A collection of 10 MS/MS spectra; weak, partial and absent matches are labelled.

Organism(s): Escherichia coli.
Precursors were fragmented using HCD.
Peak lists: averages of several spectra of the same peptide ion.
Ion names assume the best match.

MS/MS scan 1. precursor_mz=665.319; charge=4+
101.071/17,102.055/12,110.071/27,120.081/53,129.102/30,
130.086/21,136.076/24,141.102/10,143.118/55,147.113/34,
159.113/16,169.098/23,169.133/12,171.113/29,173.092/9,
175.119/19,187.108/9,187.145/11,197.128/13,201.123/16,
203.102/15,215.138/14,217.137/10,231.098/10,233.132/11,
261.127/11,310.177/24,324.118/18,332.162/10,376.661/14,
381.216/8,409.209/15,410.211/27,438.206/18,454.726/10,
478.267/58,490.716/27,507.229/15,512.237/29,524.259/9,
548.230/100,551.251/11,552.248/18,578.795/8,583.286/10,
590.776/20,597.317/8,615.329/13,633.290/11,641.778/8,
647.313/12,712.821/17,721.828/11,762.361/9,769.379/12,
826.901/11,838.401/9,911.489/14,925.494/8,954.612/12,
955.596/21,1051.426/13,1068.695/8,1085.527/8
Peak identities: 147.113 y1 +K | 310.177 y2 +Y | 381.216 y3 +A | 478.267 y4 +P | 615.329 y5 +H | 762.361 y6 +M[Oxidation] | 171.113 b2 +GL | 552.248 b5 +LTE[Cation:K] | 129.102 y1-H2O | 130.086 y1-NH3 | 925.494 y8-CH4SO | 143.118 a2 | 332.162 int. PAY | 512.237 int. NLM[Oxidation]H | 101.071 immonium Q | 102.055 immonium E | 110.071 immonium H | 120.081 immonium F | 136.076 immonium Y
Leading candidate: GLLTEAELDDIFSVQNLM[Oxidation]HPAYK + a potassium ion in place of a proton (+37.956 Da) (site open)
Confidence in the match: very likely, 90%
Protein match: Aspartate ammonia-lyase (aspA, P0AC38); Protein's organism: Escherichia coli

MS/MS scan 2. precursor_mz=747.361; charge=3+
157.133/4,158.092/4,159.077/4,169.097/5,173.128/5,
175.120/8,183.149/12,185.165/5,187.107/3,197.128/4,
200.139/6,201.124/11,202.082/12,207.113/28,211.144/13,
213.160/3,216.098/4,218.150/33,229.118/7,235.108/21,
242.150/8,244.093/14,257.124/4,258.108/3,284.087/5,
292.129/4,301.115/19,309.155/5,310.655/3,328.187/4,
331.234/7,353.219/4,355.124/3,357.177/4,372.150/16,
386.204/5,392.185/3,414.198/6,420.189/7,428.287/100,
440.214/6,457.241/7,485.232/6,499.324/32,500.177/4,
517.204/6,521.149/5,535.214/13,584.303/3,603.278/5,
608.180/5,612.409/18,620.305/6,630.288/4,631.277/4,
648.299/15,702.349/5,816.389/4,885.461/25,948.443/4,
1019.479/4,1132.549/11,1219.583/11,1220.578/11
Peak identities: 218.150 y2 +AK | 331.234 y3 +L | 428.287 y4 +P | 499.324 y5 +A | 612.409 y6 +L | 235.108 b2 +YA | 292.129 b3 +G | 420.189 b4 +Q | 535.214 b5 +D | 648.299 b6 +I | 948.443 b9 +VSN | 1019.479 b10 +A | 200.139 y2-H2O | 201.124 y2-NH3 | 457.241 y9-NH3^2 | 517.204 b5-H2O | 630.288 b6-H2O | 631.277 b6-NH3 | 816.389 b8-H2O | 207.113 a2 | 620.305 a6 | 159.077 int. AS | 169.097 int. AP | 183.149 int. PL-CO | 185.165 int. IV-CO | 187.107 int. VS | 202.082 int. SN | 211.144 int. PL | 213.160 int. IV | 216.098 int. TN | 229.118 int. DI | 244.093 int. QD | 257.124 int. AGQ | 301.115 int. GQD | 328.187 int. DIV | 353.219 int. APLA | 357.177 int. QDI | 372.150 int. AGQD | 414.198 int. GQDI
Leading candidate: YAGQDIVSNASCTTNCLAPLAK
Confidence in the match: near certain, 99%
Bonds covered: 12 of 21; Protein match: Glyceraldehyde-3-phosphate dehydrogenase A (gapA, P0A9B2); Protein's organism: Escherichia coli

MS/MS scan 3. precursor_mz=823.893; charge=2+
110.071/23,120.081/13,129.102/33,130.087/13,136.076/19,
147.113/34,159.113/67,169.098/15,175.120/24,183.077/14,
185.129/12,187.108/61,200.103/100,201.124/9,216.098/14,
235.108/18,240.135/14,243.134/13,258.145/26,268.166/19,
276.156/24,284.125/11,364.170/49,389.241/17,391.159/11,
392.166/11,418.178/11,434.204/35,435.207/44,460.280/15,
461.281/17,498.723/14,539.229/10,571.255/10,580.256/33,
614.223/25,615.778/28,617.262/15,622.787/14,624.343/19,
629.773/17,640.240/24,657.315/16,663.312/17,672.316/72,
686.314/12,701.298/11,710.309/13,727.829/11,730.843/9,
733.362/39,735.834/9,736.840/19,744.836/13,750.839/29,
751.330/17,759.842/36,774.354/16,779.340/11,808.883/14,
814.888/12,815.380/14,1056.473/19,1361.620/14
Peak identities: 147.113 y1 +K | 1361.620 y13 | 730.843 y14^2 +V | 774.354 y15^2 +S | 187.108 b2 +VS | 129.102 y1-H2O | 130.087 y1-NH3 | 1056.473 y9-NH3 | 169.098 b2-H2O | 268.166 b3-H2O | 159.113 a2 | 814.888 prec-H2O^2 | 815.380 prec-NH3^2 | 434.204 int. AQYA | 136.076 immonium Y
Leading candidate: VSVSGSGNVAQYAIEK + a potassium ion in place of a proton (+37.956 Da) (site open)
Confidence in the match: very likely, 90%
Protein match: NADP-specific glutamate dehydrogenase (gdhA, P00370); Protein's organism: Escherichia coli

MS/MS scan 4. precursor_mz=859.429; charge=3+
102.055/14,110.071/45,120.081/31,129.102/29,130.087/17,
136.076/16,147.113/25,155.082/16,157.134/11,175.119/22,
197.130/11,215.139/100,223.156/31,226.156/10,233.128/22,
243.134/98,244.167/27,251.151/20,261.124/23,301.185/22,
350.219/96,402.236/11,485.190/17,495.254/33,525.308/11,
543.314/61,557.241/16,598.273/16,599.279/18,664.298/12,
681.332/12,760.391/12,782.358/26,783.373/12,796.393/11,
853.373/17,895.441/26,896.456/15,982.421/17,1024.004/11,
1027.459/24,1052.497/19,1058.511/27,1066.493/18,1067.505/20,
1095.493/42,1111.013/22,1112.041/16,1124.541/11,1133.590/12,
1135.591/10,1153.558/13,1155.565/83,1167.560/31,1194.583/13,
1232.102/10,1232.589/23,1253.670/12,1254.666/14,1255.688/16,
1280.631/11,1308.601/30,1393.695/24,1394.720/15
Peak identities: 147.113 y1 +K | 244.167 y2 +P | 301.185 y3 +G | 402.236 y4 +T | 760.391 y8 | 1133.590 y11 +PYI | 1024.004 y19^2 | 1067.505 y20^2 +S | 1111.013 y21^2 +S | 1167.560 y22^2 +L | 1232.102 y23^2 +E | 243.134 b2 +IE | 129.102 y1-H2O | 130.087 y1-NH3 | 226.156 y2-H2O | 1058.511 y20-H2O^2 | 215.139 a2 | 102.055 immonium E | 136.076 immonium Y | 1232.589 y23^2 13C
Leading candidate: IELSSAQQTD[Carboxy]VNLPYITADATGPK
Confidence in the match: very likely, 90%
Bonds covered: 11 of 23; Protein match: Chaperone protein DnaK (dnaK, P0A6Y8); Protein's organism: Escherichia coli

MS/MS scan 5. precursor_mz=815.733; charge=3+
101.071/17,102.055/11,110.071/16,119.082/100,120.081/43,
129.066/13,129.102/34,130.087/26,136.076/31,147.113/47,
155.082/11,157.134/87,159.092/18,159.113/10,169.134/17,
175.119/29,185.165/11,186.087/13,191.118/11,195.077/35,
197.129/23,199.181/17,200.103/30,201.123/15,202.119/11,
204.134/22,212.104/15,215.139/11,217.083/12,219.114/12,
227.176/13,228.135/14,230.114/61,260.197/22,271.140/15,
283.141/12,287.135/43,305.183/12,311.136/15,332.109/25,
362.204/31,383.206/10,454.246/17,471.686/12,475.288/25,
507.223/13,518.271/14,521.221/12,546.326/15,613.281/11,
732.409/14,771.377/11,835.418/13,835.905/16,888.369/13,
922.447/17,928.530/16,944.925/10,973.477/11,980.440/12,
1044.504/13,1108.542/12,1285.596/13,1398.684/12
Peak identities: 147.113 y1 +K | 204.134 y2 +G | 305.183 y3 +T | 362.204 y4 +G | 475.288 y5 +I | 546.326 y6 +A | 732.409 y7 +W | 928.530 y9 +PV | 973.477 y18^2 | 1108.542 y22^2 | 230.114 b2 +TQ | 287.135 b3 +G | 129.102 y1-H2O | 130.087 y1-NH3 | 212.104 b2-H2O | 202.119 a2 | 200.103 int. GAA | 228.135 int. GAV | 271.140 int. GAAA | 383.206 int. PVW | 454.246 int. PVWA | 101.071 immonium Q | 102.055 immonium E | 120.081 immonium F | 136.076 immonium Y | 159.092 immonium W
Leading candidate: TQGAAAFEGAVIAYEPVWAIGTGK with a potassium ion in place of a proton (+37.956 Da); the site is not settled
Confidence in the match: near certain, 99%
Protein match: Triosephosphate isomerase (tpiA, P0A858); Protein's organism: Escherichia coli

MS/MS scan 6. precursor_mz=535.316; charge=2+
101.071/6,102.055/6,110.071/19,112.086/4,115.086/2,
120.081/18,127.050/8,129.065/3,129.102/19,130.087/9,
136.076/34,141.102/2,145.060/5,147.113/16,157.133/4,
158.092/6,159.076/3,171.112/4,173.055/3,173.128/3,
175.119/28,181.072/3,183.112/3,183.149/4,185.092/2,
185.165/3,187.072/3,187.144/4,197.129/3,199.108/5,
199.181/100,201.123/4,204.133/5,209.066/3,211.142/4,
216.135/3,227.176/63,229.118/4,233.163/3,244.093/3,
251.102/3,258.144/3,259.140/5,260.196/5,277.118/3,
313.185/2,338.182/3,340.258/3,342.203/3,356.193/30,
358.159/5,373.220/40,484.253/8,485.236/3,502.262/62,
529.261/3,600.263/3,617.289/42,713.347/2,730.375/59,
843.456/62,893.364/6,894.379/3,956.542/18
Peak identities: 175.119 y1 +R | 373.220 y3 +PT | 502.262 y4 +E | 617.289 y5 +D | 730.375 y6 +L | 843.456 y7 +L | 956.542 y8 +L | 227.176 b2 +IL | 340.258 b3 +L | 158.092 y1-NH3 | 259.140 y2-NH3 | 356.193 y3-NH3 | 484.253 y4-H2O | 485.236 y4-NH3 | 600.263 y5-NH3 | 713.347 y6-NH3 | 199.181 a2 | 171.112 int. PT-CO | 199.108 int. PT | 201.123 int. LD-CO | 229.118 int. LD | 342.203 int. LLD | 358.159 int. LDE | 102.055 immonium E | 112.086 immonium R-NH3
Leading candidate: ILLLDEPTR
Confidence in the match: toss-up, 50%
Also possible: ILILDEPTR [toss-up, 50%]

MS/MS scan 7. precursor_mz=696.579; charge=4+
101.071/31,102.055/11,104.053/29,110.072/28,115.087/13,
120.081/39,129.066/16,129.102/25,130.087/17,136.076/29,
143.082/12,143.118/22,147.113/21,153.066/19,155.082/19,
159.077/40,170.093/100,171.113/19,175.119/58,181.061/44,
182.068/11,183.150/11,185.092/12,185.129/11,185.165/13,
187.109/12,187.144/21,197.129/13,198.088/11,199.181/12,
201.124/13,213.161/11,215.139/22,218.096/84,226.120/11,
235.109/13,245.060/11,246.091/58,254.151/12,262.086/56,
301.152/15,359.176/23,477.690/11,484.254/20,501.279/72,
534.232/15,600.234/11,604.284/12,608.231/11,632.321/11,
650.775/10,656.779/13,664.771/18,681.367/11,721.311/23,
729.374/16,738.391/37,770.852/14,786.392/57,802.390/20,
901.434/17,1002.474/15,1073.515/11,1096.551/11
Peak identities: 175.119 y1 +R | 501.279 y4 +PQT | 632.321 y5 +M | 729.374 y6 +P | 786.392 y7 +G | 901.434 y8 +D | 1002.474 y9 +T | 1073.515 y10 +A | 262.086 b2 +NM[Oxidation] | 604.284 b6 | 484.254 y4-NH3 | 198.088 b2-CH4SO | 245.060 b2-NH3 | 301.152 int. TGAA | 101.071 immonium Q | 104.053 immonium M
Leading candidate: NM[Oxidation]ITGAAQMDGAILVVAATDGPMPQTR + a potassium ion in place of a proton (+37.956 Da) (site open)
Confidence in the match: toss-up, 55%
Also possible: NMITGAAQM[Oxidation]DGAILVVAATDGPMPQTR, carrying a potassium ion in place of a proton (+37.956 Da) at an undetermined site [long shot, 35%]

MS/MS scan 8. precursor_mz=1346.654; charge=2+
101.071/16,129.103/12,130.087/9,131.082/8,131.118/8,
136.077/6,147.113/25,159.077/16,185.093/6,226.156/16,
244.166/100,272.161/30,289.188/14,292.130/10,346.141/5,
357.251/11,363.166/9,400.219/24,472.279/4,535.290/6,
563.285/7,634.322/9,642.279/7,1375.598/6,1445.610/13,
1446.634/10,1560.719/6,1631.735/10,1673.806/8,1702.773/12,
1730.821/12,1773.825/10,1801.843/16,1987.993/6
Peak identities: 147.113 y1 +K | 244.166 y2 +P | 357.251 y3 +L | 472.279 y4 +D | 1560.719 y13 | 1673.806 y14 +L | 1730.821 y15 +G | 1801.843 y16 +A | 1987.993 y18 +SV | 159.077 b2 +SA | 272.161 b3 +L | 400.219 b4 +Q | 563.285 b5 +Y | 634.322 b6 +A | 129.103 y1-H2O | 130.087 y1-NH3 | 226.156 y2-H2O | 131.082 a2 | 535.290 a5 | 292.130 int. QY | 363.166 int. QYA | 101.071 immonium Q | 136.077 immonium Y
Leading candidate: SALQYAASVAGLMITTEC[Carbamidomethyl]MVTDLPK, carrying a sodium ion in place of a proton (+21.982 Da) at an undetermined site
Confidence in the match: near certain, 99%
Protein match: Chaperonin GroEL (groEL, P0A6F5); Protein's organism: Escherichia coli

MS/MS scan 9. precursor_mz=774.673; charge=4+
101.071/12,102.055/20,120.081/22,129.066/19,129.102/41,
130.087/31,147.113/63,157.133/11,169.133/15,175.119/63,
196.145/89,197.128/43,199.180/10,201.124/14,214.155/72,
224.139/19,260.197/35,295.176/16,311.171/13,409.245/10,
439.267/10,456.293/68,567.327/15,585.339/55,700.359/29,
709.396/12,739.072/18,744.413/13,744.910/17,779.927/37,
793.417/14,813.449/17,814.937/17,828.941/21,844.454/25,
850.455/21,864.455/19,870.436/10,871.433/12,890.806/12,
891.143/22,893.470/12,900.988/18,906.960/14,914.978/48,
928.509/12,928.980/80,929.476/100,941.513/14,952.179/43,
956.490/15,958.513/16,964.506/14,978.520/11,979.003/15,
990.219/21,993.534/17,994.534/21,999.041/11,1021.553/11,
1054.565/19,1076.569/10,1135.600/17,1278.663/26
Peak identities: 175.119 y1 +R | 456.293 y4 +PAL | 585.339 y5 +E | 700.359 y6 +D | 813.449 y7 +I | 941.513 y8 +Q | 1054.565 y9 +I | 844.454 y16^2 | 900.988 y17^2 +L | 958.513 y18^2 +D | 890.806 y25^3 | 928.509 y26^3 +L | 952.179 y27^3 +A | 1021.553 b20^2 | 439.267 y4-NH3 | 567.327 y5-H2O | 224.139 b2-H2O | 295.176 b3-H2O | 409.245 b4-NH3 | 993.534 b9-NH3 | 1278.663 b12-NH3 | 871.433 b17-NH3^2 | 956.490 b19-NH3^2 | 101.071 a1 | 214.155 a2 | 102.055 immonium E | 891.143 y25^3 13C | 994.534 b9-NH3 13C
Leading candidate: QIALALRDEVADLEAAGIGIIQIDEPALR, carrying a sodium ion in place of a proton (+21.982 Da) at an undetermined site
Confidence in the match: very likely, 90%
Protein match: 5-methyltetrahydropteroyltriglutamate--homocysteine methyltransferase (metE, P25665); Protein's organism: Escherichia coli

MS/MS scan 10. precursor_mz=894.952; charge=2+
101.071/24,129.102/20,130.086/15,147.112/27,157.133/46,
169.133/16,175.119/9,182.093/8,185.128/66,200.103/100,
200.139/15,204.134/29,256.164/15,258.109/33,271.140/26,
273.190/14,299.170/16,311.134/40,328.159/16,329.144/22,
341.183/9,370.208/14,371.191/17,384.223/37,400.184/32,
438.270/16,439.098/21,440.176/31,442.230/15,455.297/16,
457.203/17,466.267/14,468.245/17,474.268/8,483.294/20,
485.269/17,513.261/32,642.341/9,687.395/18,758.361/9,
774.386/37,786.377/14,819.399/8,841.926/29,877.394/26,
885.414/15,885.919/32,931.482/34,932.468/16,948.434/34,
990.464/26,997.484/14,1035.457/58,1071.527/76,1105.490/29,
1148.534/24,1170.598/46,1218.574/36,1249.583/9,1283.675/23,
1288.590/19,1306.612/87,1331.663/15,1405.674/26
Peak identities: 147.112 y1 +K | 204.134 y2 +G | 877.394 y8 | 948.434 y9 +A | 1035.457 y10 +S | 1148.534 y11 +I | 1249.583 y12 +T | 1306.612 y13 +G | 1405.674 y14 +V | 185.128 b2 +AI | 256.164 b3 +A | 384.223 b4 +Q | 483.294 b5 +V | 129.102 y1-H2O | 130.086 y1-NH3 | 1288.590 y13-H2O | 758.361 y15-H2O^2 | 466.267 b5-NH3 | 157.133 a2 | 455.297 a5 | 299.170 int. AQV | 101.071 immonium Q
Leading candidate: AIAQVGTISANS[Formyl]DETVGK
Confidence in the match: likely, 70%
Also possible: AIAQVGTISANSDET[Formyl]VGK [long shot, 30%]
Protein match: Chaperonin GroEL (groEL, P0A6F5); Protein's organism: Escherichia coli